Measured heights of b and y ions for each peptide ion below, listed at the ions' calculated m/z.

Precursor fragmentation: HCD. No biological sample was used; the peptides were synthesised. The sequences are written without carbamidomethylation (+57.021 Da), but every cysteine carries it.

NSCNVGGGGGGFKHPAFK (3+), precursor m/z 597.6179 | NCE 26
147.113 : 3 = y1
202.082 : 12 = b2
294.181 : 4 = y2
362.113 : 9 = b3
365.218 : 1 = y3
462.271 : 11 = y4
476.156 : 5 = b4
551.793 : 2 = y11²⁺
575.224 : 9 = b5
580.304 : 11 = y12²⁺
599.330 : 3 = y5
608.815 : 100 = y13²⁺
658.349 : 32 = y14²⁺
715.370 : 43 = y15²⁺
795.386 : 47 = y16²⁺
838.902 : 10 = y17²⁺
1216.622 : 2 = y13

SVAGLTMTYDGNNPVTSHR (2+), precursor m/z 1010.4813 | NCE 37
175.119 : 36 = y1
187.108 : 43 = b2
258.145 : 17 = b3
312.178 : 23 = y2
315.166 : 28 = b4
399.210 : 24 = y3
500.258 : 29 = y4
599.326 : 7 = y5
696.379 : 49 = y6
810.422 : 16 = y7
924.465 : 8 = y8
981.486 : 100 = y9
1096.513 : 36 = y10
1259.576 : 45 = y11
1360.624 : 46 = y12
1491.665 : 21 = y13
1592.712 : 22 = y14

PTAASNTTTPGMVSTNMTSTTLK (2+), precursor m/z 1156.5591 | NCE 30
199.108 : 4 = b2
260.197 : 4 = y2
270.145 : 14 = b3
341.182 : 16 = b4
428.214 : 4 = b5
462.292 : 4 = y4
542.257 : 3 = b6
549.324 : 8 = y5
643.305 : 9 = b7
650.372 : 8 = y6
734.363 : 3 = y14²⁺
781.412 : 3 = y7
845.400 : 9 = b9
895.455 : 4 = y8
996.503 : 4 = y9
1083.535 : 19 = y10
1182.604 : 13 = y11
1370.665 : 7 = y13
1467.718 : 100 = y14
1568.766 : 19 = y15
1669.813 : 8 = y16
1770.861 : 4 = y17

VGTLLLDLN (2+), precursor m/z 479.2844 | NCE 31
133.061 : 100 = y1
246.145 : 22 = y2
258.145 : 7 = b3
371.229 : 15 = b4
484.313 : 5 = b5
712.424 : 21 = b7
825.508 : 5 = b8

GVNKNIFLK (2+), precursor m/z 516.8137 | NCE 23
147.113 : 45 = y1
157.097 : 22 = b2
260.197 : 26 = y2
271.140 : 9 = b3
381.747 : 2 = y6²⁺
387.219 : 4 = b7²⁺
399.235 : 4 = b4
407.265 : 15 = y3
438.769 : 100 = y7²⁺
443.761 : 2 = b8²⁺
488.303 : 11 = y8²⁺
513.278 : 4 = b5
520.349 : 5 = y4
626.362 : 15 = b6
634.392 : 23 = y5
762.487 : 14 = y6
773.430 : 20 = b7
876.530 : 36 = y7
886.515 : 24 = b8

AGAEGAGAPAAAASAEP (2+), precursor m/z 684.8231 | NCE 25
116.071 : 100 = y1
245.113 : 9 = y2
329.146 : 7 = b4
457.204 : 13 = b6
514.226 : 4 = b7
585.263 : 33 = b8
753.353 : 5 = b10
784.384 : 13 = y9
824.390 : 18 = b11
855.421 : 3 = y10
895.427 : 24 = b12
966.464 : 26 = b13
1053.496 : 16 = b14
1124.533 : 16 = b15
1253.576 : 44 = b16

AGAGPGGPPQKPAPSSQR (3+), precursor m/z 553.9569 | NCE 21
129.066 : 5 = b2
200.103 : 10 = b3
257.124 : 29 = b4
371.696 : 10 = y7²⁺
459.743 : 5 = b11²⁺
468.220 : 5 = b7
543.788 : 14 = b13²⁺
548.299 : 43 = y10²⁺
574.294 : 19 = y5
596.825 : 33 = y11²⁺
625.336 : 14 = y12²⁺
653.847 : 14 = y13²⁺
702.373 : 100 = y14²⁺
730.884 : 43 = y15²⁺
742.384 : 24 = y7
743.376 : 10 = b17²⁺
766.402 : 10 = y16²⁺
790.384 : 10 = b10

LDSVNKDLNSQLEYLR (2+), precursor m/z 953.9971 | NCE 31
175.119 : 19 = y1
229.118 : 19 = b2
288.203 : 9 = y2
316.150 : 33 = b3
415.219 : 6 = b4
451.266 : 24 = y3
529.262 : 7 = b5
580.309 : 20 = y4
657.357 : 7 = b6
689.870 : 19 = y11²⁺
693.393 : 17 = y5
746.891 : 37 = y12²⁺
772.384 : 20 = b7
796.426 : 9 = y13²⁺
821.452 : 13 = y6
839.942 : 69 = y14²⁺
885.468 : 11 = b8
897.455 : 15 = y15²⁺
908.484 : 37 = y7
999.511 : 6 = b9
1022.527 : 56 = y8
1086.543 : 2 = b10
1135.611 : 59 = y9
1250.638 : 100 = y10
1378.733 : 22 = y11
1456.728 : 4 = b13
1492.775 : 28 = y12